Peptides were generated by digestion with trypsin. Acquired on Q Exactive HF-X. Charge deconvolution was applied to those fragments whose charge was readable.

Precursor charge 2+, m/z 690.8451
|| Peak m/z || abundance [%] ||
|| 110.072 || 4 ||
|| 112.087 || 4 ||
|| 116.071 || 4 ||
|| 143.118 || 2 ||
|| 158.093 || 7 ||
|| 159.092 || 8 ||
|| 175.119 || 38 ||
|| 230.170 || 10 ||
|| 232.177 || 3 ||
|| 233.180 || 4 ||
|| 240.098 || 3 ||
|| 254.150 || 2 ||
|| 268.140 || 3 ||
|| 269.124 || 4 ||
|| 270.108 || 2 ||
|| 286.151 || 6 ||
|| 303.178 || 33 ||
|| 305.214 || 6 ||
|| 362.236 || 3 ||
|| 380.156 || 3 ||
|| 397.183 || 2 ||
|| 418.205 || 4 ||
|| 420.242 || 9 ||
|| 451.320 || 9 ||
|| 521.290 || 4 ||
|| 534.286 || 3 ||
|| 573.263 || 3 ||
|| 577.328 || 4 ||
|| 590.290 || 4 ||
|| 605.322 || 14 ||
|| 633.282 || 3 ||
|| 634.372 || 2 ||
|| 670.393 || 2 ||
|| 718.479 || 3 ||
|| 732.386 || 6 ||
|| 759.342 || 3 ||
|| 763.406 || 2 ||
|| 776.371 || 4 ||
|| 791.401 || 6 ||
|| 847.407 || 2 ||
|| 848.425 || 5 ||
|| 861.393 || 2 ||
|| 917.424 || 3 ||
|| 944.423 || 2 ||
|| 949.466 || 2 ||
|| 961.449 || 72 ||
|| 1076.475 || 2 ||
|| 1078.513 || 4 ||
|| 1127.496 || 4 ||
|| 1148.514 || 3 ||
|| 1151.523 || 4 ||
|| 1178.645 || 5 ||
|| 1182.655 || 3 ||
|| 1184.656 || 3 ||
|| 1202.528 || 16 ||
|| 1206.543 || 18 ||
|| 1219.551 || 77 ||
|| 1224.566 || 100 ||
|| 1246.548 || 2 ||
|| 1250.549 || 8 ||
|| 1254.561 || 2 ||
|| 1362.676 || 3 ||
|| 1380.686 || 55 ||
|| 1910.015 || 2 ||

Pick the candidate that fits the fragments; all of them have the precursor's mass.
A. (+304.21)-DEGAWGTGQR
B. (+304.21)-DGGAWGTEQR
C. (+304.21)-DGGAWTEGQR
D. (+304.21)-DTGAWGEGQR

The answer is B.

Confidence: confident
Assignments: 961.449 (y9), 1380.686 (precursor), 175.119 (y1), 303.178 (y2), 605.322 (b4), 420.242 (b1), 159.092 (imm W), 158.093 (y1-NH3), 286.151 (y2-NH3), 305.214 (whole tag), 791.401 (b5), 848.425 (b6), 112.087 (imm R-NH3), 590.290 (y5), 577.328 (a4), 776.371 (y6), 1078.513 (b8), 534.286 (b3), 759.342 (y6-NH3), 573.263 (y5-NH3), 847.407 (y7), 944.423 (y9-NH3), 763.406 (a5), 949.466 (b7)